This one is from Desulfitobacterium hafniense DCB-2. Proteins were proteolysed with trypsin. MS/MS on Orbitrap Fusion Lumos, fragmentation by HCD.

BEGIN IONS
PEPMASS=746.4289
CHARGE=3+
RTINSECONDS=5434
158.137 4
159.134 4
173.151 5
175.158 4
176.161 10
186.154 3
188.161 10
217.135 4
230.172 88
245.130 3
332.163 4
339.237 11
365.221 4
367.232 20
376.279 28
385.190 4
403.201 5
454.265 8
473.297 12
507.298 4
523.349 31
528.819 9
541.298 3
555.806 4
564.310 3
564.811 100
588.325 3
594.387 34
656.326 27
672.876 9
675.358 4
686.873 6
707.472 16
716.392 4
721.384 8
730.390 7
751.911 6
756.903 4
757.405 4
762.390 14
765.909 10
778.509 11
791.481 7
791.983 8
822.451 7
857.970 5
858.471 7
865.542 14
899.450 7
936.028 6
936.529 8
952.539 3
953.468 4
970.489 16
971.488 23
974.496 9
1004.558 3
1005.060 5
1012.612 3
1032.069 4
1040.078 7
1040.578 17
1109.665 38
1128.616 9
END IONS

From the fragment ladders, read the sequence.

A neutral mass of 2236.265 Da follows from the precursor at m/z 746.4289 with charge 3+.

Start at 19.018 (water plus a proton) and follow the y series from the C-terminus:
y1 376.279: +357.261 = K(+229.16)
y2 523.349: +147.070 = F
y3 594.387: +71.038 = A
y4 707.472: +113.085 = L/I
y5 778.509: +71.037 = A
y6 865.542: +87.033 = S
y7 1012.612: +147.070 = F
y8 1109.665: +97.053 = P
Interval from the last y ion to the full peptide (MH+): 1127.61 = a gap of unknown composition

b series, N-terminal end first, starting from the mass of a proton (1.007):
b1 367.232: +366.225 = H with the terminal +229.16
b2 454.265: +87.033 = S
b3 541.298: +87.033 = S
b4 656.326: +115.028 = D
b6 1128.616: +472.290 = perhaps D + K(+229.16) (order unknown)

These singly charged ions give only part of the sequence: [+229.1629]-HSSD(472.290 Da)PFSALAFK[+229.1629]. Each L may be isoleucine.

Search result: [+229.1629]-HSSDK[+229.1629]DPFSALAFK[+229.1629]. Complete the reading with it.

The gap of 472.290 is K[+229.1629]D, calculated 472.285.
Total: 2236.246 Da calculated, 2236.265 Da from the precursor.

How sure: high
Annotated peaks: 217.135 int(PF-CO), 230.172 cleaved tag, 245.130 int(PF), 332.163 int(PFS), 339.237 a1, 367.232 b1, 376.279 y1, 403.201 int(PFSA), 454.265 b2, 473.297 int(DK[+229.1629]), 507.298 b5²⁺, 523.349 y2, 541.298 b3, 555.806 b6-H2O²⁺, 564.811 b6²⁺, 588.325 int(DK[+229.1629]D), 594.387 y3, 656.326 b4, 675.358 int(SDK[+229.1629]D), 686.873 b8²⁺, 707.472 y4, 721.384 b9-H2O²⁺, 730.390 b9²⁺, 756.903 b10-H2O²⁺, 757.405 b10-H2O²⁺+i, 765.909 b10²⁺, 778.509 y5, 791.481 y10²⁺, 791.983 y10²⁺+i, 822.451 b11²⁺, 857.970 b12²⁺, 858.471 b12²⁺+i, 865.542 y6, 936.028 y13²⁺, 936.529 y13²⁺+i, 1012.612 y7, 1109.665 y8, 1128.616 b6